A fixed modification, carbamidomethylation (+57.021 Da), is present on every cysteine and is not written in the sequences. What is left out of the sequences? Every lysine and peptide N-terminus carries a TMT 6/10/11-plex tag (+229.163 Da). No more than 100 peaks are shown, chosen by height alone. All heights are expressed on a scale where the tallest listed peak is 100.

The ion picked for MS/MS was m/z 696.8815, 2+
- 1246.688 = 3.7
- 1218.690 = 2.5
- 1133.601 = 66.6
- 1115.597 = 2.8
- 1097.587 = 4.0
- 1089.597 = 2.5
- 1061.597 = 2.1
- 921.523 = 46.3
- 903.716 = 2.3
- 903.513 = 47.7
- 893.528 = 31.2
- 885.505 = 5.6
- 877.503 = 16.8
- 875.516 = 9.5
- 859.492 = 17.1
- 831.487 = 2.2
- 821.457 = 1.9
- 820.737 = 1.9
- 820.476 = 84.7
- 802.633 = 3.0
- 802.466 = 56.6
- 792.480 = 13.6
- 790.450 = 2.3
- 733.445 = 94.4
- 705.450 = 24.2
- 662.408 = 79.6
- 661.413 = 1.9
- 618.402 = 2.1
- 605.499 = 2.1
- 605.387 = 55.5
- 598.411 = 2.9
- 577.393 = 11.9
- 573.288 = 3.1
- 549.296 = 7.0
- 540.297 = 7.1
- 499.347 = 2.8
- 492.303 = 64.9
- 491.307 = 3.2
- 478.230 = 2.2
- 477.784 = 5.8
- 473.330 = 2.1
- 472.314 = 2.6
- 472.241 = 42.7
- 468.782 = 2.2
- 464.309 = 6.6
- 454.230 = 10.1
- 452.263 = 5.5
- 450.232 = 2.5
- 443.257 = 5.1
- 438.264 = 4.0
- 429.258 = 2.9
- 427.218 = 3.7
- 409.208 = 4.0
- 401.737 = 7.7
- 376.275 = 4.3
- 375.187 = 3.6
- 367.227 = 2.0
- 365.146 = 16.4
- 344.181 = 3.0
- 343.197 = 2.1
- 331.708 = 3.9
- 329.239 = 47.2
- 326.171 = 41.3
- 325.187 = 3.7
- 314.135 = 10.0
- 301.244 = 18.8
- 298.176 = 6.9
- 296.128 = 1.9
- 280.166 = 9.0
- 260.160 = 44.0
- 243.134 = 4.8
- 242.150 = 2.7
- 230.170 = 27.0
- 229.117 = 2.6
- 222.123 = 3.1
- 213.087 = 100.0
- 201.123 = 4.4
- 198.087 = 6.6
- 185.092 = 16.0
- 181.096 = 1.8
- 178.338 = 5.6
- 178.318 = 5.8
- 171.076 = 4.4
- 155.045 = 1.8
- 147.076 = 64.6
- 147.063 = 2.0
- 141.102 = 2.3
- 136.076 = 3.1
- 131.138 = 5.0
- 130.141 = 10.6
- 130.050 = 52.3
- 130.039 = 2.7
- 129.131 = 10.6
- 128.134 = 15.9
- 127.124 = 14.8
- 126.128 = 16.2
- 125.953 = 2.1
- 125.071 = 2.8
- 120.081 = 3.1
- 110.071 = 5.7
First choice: VYLGASTPDLQ [0.99]
Modified residues: only the fixed ones
Elemental formula: C60[13C]4H102N13[15N]O20
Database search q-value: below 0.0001
Protein's organism: Homo sapiens
Order taken from the database: none
Matched peaks: tag reporter 126.128 | tag reporter 127.124 | tag reporter 128.134 | tag reporter 129.131 | tag reporter 130.141 | tag reporter 131.138 | Imm-Y 136.076 | y1 147.076 | internal PD-CO 185.092 | internal DL-CO 201.123 | internal PD 213.087 | internal DL 229.117 | cleaved tag 230.170 | y2-H2O 242.150 | y2-NH3 243.134 | y2 260.160 | a1 301.244 | internal TPD 314.135 | internal PDL 326.171 | b1 329.239 | y3 375.187 | internal TPDL 427.218 | y4-H2O 454.230 | a2 464.309 | y4 472.241 | b2 492.303 | y5 573.288 | a3 577.393 | b3 605.387 | b4 662.408 | a5 705.450 | b5 733.445 | a6 792.480 | b6-H2O 802.466 | b6 820.476 | a7 893.528 | b7-H2O 903.513 | b7 921.523 | b9-H2O 1115.597 | b9 1133.601 | a10 1218.690 | b10 1246.688

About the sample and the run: Origin (species): Homo sapiens. The study tests whether reduced nicotinamide mononucleotide (NMNH) raises NAD+ and NADH more strongly than NMN and how it affects glycolysis, the TCA cycle and cell growth. Proteomics of human cultured cells treated with NMNH or control used TMT sixplex labelling, so each run holds a mix of conditions, apparently split into HPLC fractions. Sample conditions: material: cultured cells. For digestion, trypsin was used. Precursors were fragmented using HCD; instrument: Orbitrap Fusion Lumos.